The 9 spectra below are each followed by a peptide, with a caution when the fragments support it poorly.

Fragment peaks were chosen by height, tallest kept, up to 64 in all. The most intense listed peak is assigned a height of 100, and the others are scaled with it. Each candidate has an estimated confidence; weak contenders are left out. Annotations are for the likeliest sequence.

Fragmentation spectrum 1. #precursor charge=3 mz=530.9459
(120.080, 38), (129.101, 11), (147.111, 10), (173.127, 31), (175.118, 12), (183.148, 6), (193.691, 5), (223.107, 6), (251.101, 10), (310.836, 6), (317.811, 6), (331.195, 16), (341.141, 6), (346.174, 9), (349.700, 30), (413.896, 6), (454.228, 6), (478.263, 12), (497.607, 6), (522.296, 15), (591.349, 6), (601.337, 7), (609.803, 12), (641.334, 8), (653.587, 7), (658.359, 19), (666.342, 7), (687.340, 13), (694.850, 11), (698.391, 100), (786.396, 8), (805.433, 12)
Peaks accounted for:
120.080 → Imm-F
175.118 → y1
601.337 → y5
641.334 → y6-NH3
658.359 → y6
786.396 → b7
805.433 → y7
Leading candidate: KNLSEDVFGNQLAR
Match confidence: probable, 90%
Other candidates: nothing close
Explained intensity: 23% | From protein: Ribosome production factor 2 homolog (Y54E10A.10, Q9N3F0) | Residues: 250-263 | Measured neutral mass: 1589.816 Da | Residues the ladder does not order: K1-V7, N10-A13

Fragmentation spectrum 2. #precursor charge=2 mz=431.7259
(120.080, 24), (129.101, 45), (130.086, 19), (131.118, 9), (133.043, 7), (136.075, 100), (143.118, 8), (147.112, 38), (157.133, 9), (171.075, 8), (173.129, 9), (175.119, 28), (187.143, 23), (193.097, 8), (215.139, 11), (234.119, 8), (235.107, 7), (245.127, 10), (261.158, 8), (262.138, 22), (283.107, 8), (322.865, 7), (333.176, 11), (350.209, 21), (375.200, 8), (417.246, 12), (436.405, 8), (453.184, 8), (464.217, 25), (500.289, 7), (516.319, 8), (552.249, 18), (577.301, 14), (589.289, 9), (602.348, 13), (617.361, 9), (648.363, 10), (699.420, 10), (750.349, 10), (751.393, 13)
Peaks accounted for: no assignments
Leading candidate: unidentified
Measured neutral mass: 861.437 Da

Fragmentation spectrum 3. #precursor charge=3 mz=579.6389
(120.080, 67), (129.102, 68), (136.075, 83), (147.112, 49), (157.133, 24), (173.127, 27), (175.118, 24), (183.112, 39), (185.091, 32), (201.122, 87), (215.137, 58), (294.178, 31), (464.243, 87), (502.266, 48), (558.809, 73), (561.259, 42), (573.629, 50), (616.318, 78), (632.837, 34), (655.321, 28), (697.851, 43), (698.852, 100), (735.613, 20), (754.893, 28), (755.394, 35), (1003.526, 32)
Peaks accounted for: no assignments
Leading candidate: no confident match
Measured neutral mass: 1735.895 Da

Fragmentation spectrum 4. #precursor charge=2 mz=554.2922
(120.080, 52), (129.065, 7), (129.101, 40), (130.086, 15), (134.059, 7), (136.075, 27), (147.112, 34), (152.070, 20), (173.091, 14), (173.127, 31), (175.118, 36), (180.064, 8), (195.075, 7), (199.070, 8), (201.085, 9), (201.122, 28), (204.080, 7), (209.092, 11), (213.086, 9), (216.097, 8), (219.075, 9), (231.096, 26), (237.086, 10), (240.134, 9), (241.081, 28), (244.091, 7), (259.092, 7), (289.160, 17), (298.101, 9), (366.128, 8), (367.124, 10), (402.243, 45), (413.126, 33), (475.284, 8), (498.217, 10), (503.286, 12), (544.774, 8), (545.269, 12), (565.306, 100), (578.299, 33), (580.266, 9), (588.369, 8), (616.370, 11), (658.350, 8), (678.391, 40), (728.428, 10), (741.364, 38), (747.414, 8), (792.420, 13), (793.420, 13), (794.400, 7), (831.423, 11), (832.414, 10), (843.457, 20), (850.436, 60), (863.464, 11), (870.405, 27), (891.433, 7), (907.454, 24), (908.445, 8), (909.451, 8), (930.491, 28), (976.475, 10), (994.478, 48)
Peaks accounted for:
129.101 → y1-H2O
130.086 → y1-NH3
147.112 → y1
173.127 → a2
201.122 → b2
475.284 → y4
588.369 → y5
728.428 → y7-CH4SO
792.420 → y7
843.457 → y8-CH4SO
907.454 → y8
976.475 → y9-H2O
994.478 → y9
Leading candidate: ISDGM[Oxidation]LNTLK
Match confidence: probable, 90%
Other candidates: nothing close
Explained intensity: 24% | From protein: Nuclear RNAi defective-3 protein (nrde-3, Q21691) | Residues: 400-409 | Measured neutral mass: 1106.570 Da | Residues the ladder does not order: G4-M5, N7-L9

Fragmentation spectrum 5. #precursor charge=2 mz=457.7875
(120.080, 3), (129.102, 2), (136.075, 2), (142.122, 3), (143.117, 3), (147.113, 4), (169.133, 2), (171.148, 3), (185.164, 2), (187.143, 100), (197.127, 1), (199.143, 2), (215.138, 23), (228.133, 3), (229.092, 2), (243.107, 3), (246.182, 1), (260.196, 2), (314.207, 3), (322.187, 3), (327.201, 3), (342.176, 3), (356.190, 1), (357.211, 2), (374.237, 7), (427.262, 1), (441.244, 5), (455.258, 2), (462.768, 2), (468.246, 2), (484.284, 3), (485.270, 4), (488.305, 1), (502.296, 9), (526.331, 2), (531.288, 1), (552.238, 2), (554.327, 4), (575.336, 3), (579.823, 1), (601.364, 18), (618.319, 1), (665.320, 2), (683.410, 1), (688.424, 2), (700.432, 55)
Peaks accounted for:
129.102 → y1-H2O
147.113 → y1
171.148 → VV-CO internal
187.143 → a2
197.127 → b2-H2O
199.143 → VV internal
215.138 → b2
228.133 → VQ internal
243.107 → QN internal
260.196 → y2
314.207 → b3
327.201 → VVQ internal
342.176 → VQN internal
356.190 → QNL internal
357.211 → y3-NH3
374.237 → y3
441.244 → VVQN internal
455.258 → VQNL internal
484.284 → y4-H2O
485.270 → y4-NH3
502.296 → y4
601.364 → y5
683.410 → y6-NH3
700.432 → y6
Leading candidate: TIVVQNLK
Match confidence: probable, 95%
Other candidates: nothing close
Explained intensity: 86% | From protein: Small Nuclear RNA (snRNA) Associated protein (sna-2, Q94050) | Residues: 38-45 | Measured neutral mass: 913.560 Da | Residues the ladder does not order: T1-I2

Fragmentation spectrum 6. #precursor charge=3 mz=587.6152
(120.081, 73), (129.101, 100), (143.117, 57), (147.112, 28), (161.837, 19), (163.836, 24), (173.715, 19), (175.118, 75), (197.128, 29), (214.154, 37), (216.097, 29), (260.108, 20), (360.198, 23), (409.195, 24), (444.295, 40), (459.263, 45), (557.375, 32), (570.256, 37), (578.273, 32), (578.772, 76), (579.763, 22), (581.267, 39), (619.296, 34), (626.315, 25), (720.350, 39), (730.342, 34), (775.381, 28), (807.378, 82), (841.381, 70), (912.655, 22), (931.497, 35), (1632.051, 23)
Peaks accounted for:
120.081 → Imm-F
175.118 → y1
360.198 → y3
459.263 → y4
619.296 → y5
720.350 → y6
807.378 → y7
841.381 → b7
Leading candidate: FAHELDQISTC[Carbamidomethyl]VANR
Match confidence: secure, 98%
Other candidates: nothing close
Explained intensity: 35% | From protein: Chromatin complexes subunit BAP18 (CELE_Y43F8C.6, H8ESF1) | Residues: 203-217 | Measured neutral mass: 1759.824 Da | Residues the ladder does not order: F1-Q7, A13-N14

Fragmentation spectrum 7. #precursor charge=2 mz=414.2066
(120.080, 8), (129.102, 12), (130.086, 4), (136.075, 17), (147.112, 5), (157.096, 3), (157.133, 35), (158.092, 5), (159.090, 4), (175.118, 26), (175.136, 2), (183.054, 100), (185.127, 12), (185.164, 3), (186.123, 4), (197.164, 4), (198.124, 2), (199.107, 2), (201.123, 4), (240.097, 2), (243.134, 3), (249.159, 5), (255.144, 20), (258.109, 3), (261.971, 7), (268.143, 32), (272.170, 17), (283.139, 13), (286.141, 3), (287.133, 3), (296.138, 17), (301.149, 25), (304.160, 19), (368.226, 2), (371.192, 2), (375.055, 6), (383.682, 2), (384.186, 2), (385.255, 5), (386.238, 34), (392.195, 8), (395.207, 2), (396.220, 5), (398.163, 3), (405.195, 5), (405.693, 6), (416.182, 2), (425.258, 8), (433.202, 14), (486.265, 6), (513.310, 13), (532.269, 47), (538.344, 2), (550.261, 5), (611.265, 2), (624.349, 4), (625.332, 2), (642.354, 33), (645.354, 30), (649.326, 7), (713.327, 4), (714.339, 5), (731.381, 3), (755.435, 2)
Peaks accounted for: no assignments
Leading candidate: none found
Measured neutral mass: 826.399 Da

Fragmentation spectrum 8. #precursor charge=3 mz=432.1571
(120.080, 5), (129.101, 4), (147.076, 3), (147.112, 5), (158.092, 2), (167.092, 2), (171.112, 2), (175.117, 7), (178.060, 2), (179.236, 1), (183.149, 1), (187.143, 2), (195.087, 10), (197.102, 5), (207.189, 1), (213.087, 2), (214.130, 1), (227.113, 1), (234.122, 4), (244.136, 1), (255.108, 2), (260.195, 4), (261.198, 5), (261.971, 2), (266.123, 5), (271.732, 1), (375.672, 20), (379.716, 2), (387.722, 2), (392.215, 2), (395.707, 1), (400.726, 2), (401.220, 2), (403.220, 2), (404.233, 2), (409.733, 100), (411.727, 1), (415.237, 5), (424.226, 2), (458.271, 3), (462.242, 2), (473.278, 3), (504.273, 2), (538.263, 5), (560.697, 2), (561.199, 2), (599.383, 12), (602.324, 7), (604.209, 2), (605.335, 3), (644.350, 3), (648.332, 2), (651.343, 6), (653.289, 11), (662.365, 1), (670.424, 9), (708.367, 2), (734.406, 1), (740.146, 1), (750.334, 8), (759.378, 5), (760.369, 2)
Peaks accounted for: no assignments
Leading candidate: unknown
Measured neutral mass: 1293.449 Da

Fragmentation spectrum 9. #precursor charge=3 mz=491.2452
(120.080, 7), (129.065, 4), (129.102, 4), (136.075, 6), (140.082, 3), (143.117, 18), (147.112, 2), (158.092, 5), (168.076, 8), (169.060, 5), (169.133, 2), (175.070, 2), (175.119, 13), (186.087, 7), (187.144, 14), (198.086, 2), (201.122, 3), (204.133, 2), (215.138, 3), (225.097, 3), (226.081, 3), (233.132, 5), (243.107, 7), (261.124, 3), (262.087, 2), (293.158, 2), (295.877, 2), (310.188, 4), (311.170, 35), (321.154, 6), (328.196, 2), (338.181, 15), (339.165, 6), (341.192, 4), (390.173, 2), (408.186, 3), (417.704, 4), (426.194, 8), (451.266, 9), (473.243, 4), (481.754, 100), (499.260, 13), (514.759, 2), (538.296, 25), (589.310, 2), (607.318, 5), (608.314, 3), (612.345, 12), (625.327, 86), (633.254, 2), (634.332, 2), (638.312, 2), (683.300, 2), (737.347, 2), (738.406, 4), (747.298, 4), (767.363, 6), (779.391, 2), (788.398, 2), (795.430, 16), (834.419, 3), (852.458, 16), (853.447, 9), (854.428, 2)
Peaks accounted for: no assignments
Leading candidate: no confident match
Measured neutral mass: 1470.714 Da

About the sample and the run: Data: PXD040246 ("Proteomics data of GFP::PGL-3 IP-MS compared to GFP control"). Origin (species): Caenorhabditis elegans. Experimental condition: material: embryos; treatment: heat stress (26 °C); extract: GFP-Trap immunoprecipitation. The sample was digested using trypsin. Mass spectrometer: Orbitrap Exploris 480. Fragmentation method: HCD.